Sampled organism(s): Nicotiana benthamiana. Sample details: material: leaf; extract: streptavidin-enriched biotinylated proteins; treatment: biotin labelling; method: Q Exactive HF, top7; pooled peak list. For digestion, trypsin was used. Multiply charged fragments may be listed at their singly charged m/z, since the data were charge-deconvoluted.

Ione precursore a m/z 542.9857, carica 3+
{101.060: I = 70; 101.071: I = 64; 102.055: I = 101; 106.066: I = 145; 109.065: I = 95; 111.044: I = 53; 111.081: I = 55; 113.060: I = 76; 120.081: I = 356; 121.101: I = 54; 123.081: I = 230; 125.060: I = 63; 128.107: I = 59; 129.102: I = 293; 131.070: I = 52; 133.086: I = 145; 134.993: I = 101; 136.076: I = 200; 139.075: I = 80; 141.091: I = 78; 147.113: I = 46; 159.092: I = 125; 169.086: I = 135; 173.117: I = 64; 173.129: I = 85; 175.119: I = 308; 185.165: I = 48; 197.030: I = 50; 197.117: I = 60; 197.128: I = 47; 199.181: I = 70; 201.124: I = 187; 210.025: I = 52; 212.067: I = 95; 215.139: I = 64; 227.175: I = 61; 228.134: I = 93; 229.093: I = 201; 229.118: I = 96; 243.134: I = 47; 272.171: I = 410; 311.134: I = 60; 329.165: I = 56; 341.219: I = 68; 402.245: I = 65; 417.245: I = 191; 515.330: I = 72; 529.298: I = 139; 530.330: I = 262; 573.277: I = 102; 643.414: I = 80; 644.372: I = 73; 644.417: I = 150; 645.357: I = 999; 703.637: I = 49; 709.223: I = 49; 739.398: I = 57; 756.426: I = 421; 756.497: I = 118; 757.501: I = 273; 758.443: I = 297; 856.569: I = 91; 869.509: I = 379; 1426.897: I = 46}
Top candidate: KLADTLNLIDIIER (very high, 99%)
Modified residues: none | Precursor error: +0.0 ppm | Intensity explained: 37% | Cleavages seen: 7 of 13 | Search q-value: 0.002 | Residues the ladder does not order: K1-T5, L6-N7, I12-E13
Matched peaks:
{101.060: I = 70 = unknown; 101.071: I = 64 = unknown; 102.055: I = 101 = imm. E; 106.066: I = 145 = unknown; 109.065: I = 95 = unknown; 111.044: I = 53 = unknown; 111.081: I = 55 = unknown; 113.060: I = 76 = unknown; 120.081: I = 356 = unknown; 121.101: I = 54 = unknown; 123.081: I = 230 = unknown; 125.060: I = 63 = unknown; 128.107: I = 59 = unknown; 129.102: I = 293 = unknown; 131.070: I = 52 = unknown; 133.086: I = 145 = unknown; 134.993: I = 101 = unknown; 136.076: I = 200 = unknown; 139.075: I = 80 = unknown; 141.091: I = 78 = unknown; 147.113: I = 46 = unknown; 159.092: I = 125 = unknown; 169.086: I = 135 = unknown; 173.117: I = 64 = unknown; 173.129: I = 85 = unknown; 175.119: I = 308 = y1; 185.165: I = 48 = unknown; 197.030: I = 50 = unknown; 197.117: I = 60 = unknown; 197.128: I = 47 = unknown; 199.181: I = 70 = unknown; 201.124: I = 187 = unknown; 210.025: I = 52 = unknown; 212.067: I = 95 = unknown; 215.139: I = 64 = unknown; 227.175: I = 61 = unknown; 228.134: I = 93 = unknown; 229.093: I = 201 = unknown; 229.118: I = 96 = unknown; 243.134: I = 47 = unknown; 272.171: I = 410 = unknown; 311.134: I = 60 = unknown; 329.165: I = 56 = unknown; 341.219: I = 68 = int(LNL); 402.245: I = 65 = unknown; 417.245: I = 191 = y3; 515.330: I = 72 = unknown; 529.298: I = 139 = b5; 530.330: I = 262 = y4; 573.277: I = 102 = unknown; 643.414: I = 80 = unknown; 644.372: I = 73 = unknown; 644.417: I = 150 = unknown; 645.357: I = 999 = y5; 703.637: I = 49 = unknown; 709.223: I = 49 = unknown; 739.398: I = 57 = b7-NH3; 756.426: I = 421 = b7; 756.497: I = 118 = unknown; 757.501: I = 273 = unknown; 758.443: I = 297 = y6; 856.569: I = 91 = unknown; 869.509: I = 379 = b8; 1426.897: I = 46 = unknown}